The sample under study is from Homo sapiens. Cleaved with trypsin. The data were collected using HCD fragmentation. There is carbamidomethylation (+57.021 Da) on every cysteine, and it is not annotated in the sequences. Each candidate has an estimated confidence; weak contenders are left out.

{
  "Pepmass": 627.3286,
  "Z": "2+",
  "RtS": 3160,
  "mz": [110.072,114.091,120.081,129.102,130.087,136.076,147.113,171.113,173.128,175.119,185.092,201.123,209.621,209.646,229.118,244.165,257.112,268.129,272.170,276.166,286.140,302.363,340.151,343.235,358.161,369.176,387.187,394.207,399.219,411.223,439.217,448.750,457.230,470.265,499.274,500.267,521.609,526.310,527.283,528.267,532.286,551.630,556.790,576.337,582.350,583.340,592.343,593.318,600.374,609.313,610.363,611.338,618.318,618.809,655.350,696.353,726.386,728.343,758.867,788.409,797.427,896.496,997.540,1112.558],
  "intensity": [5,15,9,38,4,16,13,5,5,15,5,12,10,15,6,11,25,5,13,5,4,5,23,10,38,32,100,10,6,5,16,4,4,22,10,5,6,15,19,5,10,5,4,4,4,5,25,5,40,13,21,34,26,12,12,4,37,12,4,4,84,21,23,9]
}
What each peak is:
175.119 y1 +R
276.166 y2 +T
526.310 y4 +HL
655.350 y5 +E
726.386 y6 +A
797.427 y7 +A
399.219 y7^2
896.496 y8 +V
448.750 y8^2
997.540 y9 +T
499.274 y9^2
1112.558 y10 +D
556.790 y10^2
257.112 b2 +[Acetyl]-VD
358.161 b3 +T
457.230 b4 +V
528.267 b5 +A
728.343 b7 +AE
340.151 b3-18
439.217 b4-18
114.091 a1
229.118 a2
500.267 a5
618.318 p-18^2
618.809 p-17^2
171.113 int(VA)
173.128 int(TV-28)
201.123 int(TV)
387.187 int(DTVA)
110.072 imm. H
Possible peptides:
1) [Acetyl]-VDTVAAEHLTR [almost certain, 99%]
Elemental formula: C53H88N16O19
Calculated monoisotopic mass: 1252.6412 Da
Precursor error: +1.2 ppm
Intensity explained: 56%
Bond coverage: 9 of 10
Source protein: Ephrin type-B receptor 4 (EPHB4, P54760)
Location: 138-148
Species: Homo sapiens